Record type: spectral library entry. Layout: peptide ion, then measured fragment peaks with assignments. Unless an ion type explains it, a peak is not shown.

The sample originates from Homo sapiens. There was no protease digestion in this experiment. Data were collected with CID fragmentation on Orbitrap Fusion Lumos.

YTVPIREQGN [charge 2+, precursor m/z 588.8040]
237.123 = 0.02 = a2
247.107 = 0.20 = b2-H2O
265.118 = 0.05 = b2
346.175 = 0.32 = b3-H2O
407.214 = 0.13 = y7^2
448.234 = 0.01 = y8-NH3^2
456.748 = 0.16 = y8^2
603.284 = 0.05 = y5
730.423 = 0.01 = b6
796.395 = 0.08 = y7-NH3
813.421 = 1.00 = y7
859.467 = 0.01 = b7
895.465 = 0.01 = y8-NH3
912.490 = 0.11 = y8
987.525 = 0.05 = b8
1044.542 = 0.02 = b9
Probability correct: 99%